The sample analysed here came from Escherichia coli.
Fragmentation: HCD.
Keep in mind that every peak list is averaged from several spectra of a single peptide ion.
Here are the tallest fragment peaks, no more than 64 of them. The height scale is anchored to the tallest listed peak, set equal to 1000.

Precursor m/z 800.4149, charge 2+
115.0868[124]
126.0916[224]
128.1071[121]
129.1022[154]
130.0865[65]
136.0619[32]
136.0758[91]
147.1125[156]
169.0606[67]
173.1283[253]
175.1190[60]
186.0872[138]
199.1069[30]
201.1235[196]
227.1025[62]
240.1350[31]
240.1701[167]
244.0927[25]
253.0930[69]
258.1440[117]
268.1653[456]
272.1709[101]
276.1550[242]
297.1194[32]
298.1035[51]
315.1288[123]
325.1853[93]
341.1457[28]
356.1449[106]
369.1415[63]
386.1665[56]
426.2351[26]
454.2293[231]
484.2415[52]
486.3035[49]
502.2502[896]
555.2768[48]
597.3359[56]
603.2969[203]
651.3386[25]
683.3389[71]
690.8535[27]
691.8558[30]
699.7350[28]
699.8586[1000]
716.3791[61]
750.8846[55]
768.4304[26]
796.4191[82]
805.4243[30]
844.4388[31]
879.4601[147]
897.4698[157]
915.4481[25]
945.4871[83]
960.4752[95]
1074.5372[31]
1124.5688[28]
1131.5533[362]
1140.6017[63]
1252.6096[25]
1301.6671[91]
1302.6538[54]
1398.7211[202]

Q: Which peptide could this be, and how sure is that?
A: {"VTPK[Carbamyl]GETQLTPEEK": 0.99}

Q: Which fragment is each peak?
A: y1-H2O = 129.1022 | y1-NH3 = 130.0865 | y1 = 147.1125 | a2 = 173.1283 | b2 = 201.1235 | y2-H2O = 258.1440 | y2 = 276.1550 | internal PEE = 356.1449 | y4-H2O = 484.2415 | y4 = 502.2502 | y5 = 603.2969 | y6 = 716.3791 | y13++ = 750.8846 | y7 = 844.4388 | y8 = 945.4871 | y9 = 1074.5372 | y10 = 1131.5533 | y11 = 1302.6538

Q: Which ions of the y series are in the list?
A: y1, y2, y4, y5, y6, y7, y8, y9, y10, y11 and y13.

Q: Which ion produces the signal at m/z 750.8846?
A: What appears at m/z 750.8846 is y13++, namely the last 13 residues (TPKGETQLTPEEK), charge 2+.

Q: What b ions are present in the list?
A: b2.